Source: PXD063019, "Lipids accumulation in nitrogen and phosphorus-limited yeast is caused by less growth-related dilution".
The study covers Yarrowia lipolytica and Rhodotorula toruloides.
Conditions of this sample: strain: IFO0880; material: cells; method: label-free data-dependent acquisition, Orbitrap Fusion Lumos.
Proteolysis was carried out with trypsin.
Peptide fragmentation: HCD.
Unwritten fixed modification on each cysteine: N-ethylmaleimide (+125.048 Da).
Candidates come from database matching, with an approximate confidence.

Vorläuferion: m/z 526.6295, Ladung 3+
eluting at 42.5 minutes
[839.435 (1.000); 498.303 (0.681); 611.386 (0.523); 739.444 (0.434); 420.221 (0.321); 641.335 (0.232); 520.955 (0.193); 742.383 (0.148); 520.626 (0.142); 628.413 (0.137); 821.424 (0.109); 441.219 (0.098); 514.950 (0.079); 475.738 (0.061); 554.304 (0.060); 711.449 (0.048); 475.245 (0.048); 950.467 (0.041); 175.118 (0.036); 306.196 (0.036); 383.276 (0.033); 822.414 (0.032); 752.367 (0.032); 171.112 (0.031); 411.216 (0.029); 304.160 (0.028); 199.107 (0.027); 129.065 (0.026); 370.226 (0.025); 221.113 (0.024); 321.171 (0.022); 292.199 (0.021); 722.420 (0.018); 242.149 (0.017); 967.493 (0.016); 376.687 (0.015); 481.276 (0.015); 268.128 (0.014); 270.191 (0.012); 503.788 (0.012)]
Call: RILDIQPTSIHER
Reliability: 99%
Mods: none
Theoretical neutral mass: 1576.8685 Da
Mass error: -1.2 ppm
Matched intensity: 93%
Cleavages seen: 11 of 12
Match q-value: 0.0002
Measured neutral mass: 1576.867 Da
Assignments:
* 171.11 = int. PT-CO
* 175.12 = y1
* 199.11 = int. PT
* 221.11 = y3^2
* 242.15 = int. IQ
* 270.19 = b2
* 304.16 = y2
* 306.20 = b5^2
* 321.17 = y5^2
* 370.23 = b6^2
* 383.28 = b3
* 411.22 = y7-H2O^2
* 420.22 = y7^2
* 441.22 = y3
* 475.25 = y8-H2O^2
* 475.74 = y8-NH3^2
* 481.28 = b4-NH3
* 498.30 = b4
* 503.79 = b9-H2O^2
* 520.63 = precursor-H2O^3
* 520.96 = precursor-NH3^3
* 554.30 = y4
* 611.39 = b5
* 641.34 = y5
* 711.45 = a6
* 722.42 = b6-NH3
* 739.44 = b6
* 742.38 = y6
* 821.42 = y7-H2O
* 822.41 = y7-NH3
* 839.44 = y7
* 950.47 = y8-NH3
* 967.49 = y8